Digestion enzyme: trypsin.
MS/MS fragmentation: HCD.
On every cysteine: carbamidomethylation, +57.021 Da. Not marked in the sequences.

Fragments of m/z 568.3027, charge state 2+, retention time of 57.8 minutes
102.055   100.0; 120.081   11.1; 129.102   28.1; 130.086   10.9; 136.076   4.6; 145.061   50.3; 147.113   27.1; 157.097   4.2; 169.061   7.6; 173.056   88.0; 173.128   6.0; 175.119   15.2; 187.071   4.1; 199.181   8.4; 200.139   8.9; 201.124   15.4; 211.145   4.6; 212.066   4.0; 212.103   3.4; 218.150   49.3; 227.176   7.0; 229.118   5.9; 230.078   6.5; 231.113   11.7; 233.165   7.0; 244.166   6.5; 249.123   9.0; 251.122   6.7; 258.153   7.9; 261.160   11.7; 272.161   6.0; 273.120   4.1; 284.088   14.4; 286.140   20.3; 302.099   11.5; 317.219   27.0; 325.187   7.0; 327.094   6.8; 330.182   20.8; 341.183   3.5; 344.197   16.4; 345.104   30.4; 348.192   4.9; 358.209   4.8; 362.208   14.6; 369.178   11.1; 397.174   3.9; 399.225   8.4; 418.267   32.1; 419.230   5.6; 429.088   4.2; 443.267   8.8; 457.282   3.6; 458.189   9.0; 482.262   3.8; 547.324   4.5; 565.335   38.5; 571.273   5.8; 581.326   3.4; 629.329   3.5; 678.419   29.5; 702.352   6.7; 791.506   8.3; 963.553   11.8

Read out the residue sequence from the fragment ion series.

A precursor at m/z 568.3027 with charge 2+ means a neutral mass of 1134.591 Da.

y ions, from the C-terminus, starting at water plus a proton (19.018):
y1 147.113: +128.095 = K
y2 218.150: +71.037 = A
y3 317.219: +99.069 = V
y4 418.267: +101.048 = T
y5 565.335: +147.068 = F
y6 678.419: +113.084 = L/I
y7 791.506: +113.087 = L/I
y9 963.553: +172.047 = a gap (could be D + G, in either order)
Whole peptide (MH+) minus the last y ion: 172.05 = a gap (could be D + G, in either order)

b series (read from the N-terminus; start 1.007, a proton):
b? 173.056: +172.049 = a gap (could be D + G, in either order)
b? 230.078: +57.022 = G
b? 345.104: +115.026 = D
b? 458.189: +113.085 = L/I
b? 571.273: +113.084 = L/I

Partial sequence: [gap 172.049]GDLLFTVAK. Mass does not tell L from I, so L stands for either.

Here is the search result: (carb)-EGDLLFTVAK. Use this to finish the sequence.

(carb)-E weighs 172.048, for the gap of 172.049.
Calculated mass 1134.592 Da; observed 1134.591 Da.

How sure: secure
Peak identities: 102.055 immonium E; 120.081 immonium F; 129.102 y1-H2O; 130.086 y1-NH3; 145.061 a1; 147.113 y1; 173.056 b1; 199.181 int. LL-CO; 200.139 y2-H2O; 201.124 y2-NH3; 212.066 b2-H2O; 218.150 y2; 227.176 int. LL; 229.118 int. DL; 230.078 b2; 231.113 int. FT-H2O; 233.165 int. LF-CO; 249.123 int. FT; 261.160 int. LF; 272.161 int. TVA; 286.140 int. GDL; 317.219 y3; 327.094 b3-H2O; 330.182 int. FTV-H2O; 344.197 int. LFT-H2O; 345.104 b3; 348.192 int. FTV; 362.208 int. LFT; 399.225 int. GDLL; 418.267 y4; 419.230 int. FTVA; 458.189 b4; 547.324 y5-H2O; 565.335 y5; 571.273 b5; 678.419 y6; 791.506 y7; 963.553 y9